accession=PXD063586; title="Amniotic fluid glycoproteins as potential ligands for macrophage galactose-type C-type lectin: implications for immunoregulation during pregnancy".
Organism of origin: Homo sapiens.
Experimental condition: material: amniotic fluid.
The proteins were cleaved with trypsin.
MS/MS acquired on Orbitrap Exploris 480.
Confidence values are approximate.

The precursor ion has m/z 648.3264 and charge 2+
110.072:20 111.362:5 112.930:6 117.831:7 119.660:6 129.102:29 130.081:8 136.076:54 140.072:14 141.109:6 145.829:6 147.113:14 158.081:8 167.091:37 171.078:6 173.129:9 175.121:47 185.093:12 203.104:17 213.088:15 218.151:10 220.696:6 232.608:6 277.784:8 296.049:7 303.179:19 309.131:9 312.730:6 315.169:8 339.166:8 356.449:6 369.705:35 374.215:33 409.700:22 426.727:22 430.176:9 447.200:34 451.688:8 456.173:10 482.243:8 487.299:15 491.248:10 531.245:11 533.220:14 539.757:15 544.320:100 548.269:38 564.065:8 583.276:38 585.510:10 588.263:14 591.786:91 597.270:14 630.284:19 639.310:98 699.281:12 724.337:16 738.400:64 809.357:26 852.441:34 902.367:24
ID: LSNENH[Carbamidomethyl]GIAQR
Chance of being right: 90%
Theoretical neutral mass: 1294.6378 Da; Mass error: +0.3 ppm; Intensity explained: 50%; Bonds covered: 10 of 10; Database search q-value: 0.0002; Protein: Inter-alpha-trypsin inhibitor heavy chain H2 (ITIH2, P19823); Observed mass: 1294.638 Da
Matched peaks:
* 175.121 = y1
* 303.179 = y2
* 374.215 = y3
* 487.299 = y4
* 544.320 = y5
* 738.400 = y6
* 369.705 = y6^2
* 852.441 = y7
* 426.727 = y7^2
* 491.248 = y8^2
* 548.269 = y9^2
* 591.786 = y10^2
* 315.169 = b3
* 809.357 = b7
* 482.243 = y8-H2O^2
* 539.757 = y9-NH3^2
* 583.276 = y10-NH3^2
* 173.129 = a2
* 309.131 = internal NH[Carbamidomethyl]
* 110.072 = imm H